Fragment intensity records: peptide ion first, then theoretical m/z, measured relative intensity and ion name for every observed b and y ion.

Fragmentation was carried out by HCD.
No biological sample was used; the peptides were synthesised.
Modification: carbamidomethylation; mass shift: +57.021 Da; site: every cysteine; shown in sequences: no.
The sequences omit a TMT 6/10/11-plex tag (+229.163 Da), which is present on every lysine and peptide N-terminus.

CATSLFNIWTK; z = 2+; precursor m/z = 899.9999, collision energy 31
376.276 | 89 y1,
390.201 | 63 b1,
461.238 | 38 b2,
477.323 | 86 y2,
562.286 | 35 b3,
649.318 | 37 b4,
663.403 | 100 y3,
762.402 | 48 b5,
776.487 | 22 y4,
890.530 | 39 y5,
909.470 | 54 b6,
1023.513 | 61 b7,
1037.598 | 47 y6,
1136.597 | 79 b8,
1150.682 | 22 y7,
1237.714 | 26 y8,
1322.677 | 25 b9,
1338.762 | 22 y9,
1409.799 | 24 y10,
1423.724 | 24 b10

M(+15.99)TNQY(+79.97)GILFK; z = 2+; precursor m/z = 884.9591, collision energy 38
376.276 | 100 y1,
377.206 | 24 b1,
478.253 | 5 b2,
523.344 | 79 y2,
592.296 | 6 b3,
636.428 | 60 y3,
720.355 | 5 b4,
749.512 | 10 y4,
806.534 | 32 y5,
963.384 | 1 b5,
1020.406 | 4 b6,
1049.563 | 12 y6,
1133.490 | 3 b7,
1177.622 | 1 y7,
1246.574 | 4 b8,
1291.665 | 14 y8,
1392.713 | 9 y9

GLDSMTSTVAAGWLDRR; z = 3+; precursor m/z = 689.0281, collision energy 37
166.114 | 100 y2^2+,
175.119 | 76 y1,
280.169 | 3 y4^2+,
287.192 | 10 b1,
331.220 | 36 y2,
373.209 | 4 y5^2+,
400.276 | 10 b2,
401.720 | 7 y6^2+,
437.238 | 6 y7^2+,
472.757 | 7 y8^2+,
522.291 | 6 y9^2+,
602.335 | 86 b4,
732.375 | 6 y13^2+,
733.375 | 62 b5,
745.410 | 6 y5,
775.891 | 19 y14^2+,
802.432 | 6 y6,
834.423 | 24 b6,
921.455 | 22 b7,
944.506 | 14 y8,
945.983 | 9 b16^2+,
1022.503 | 19 b8,
1043.574 | 8 y9,
1121.571 | 8 b9,
1192.608 | 7 b10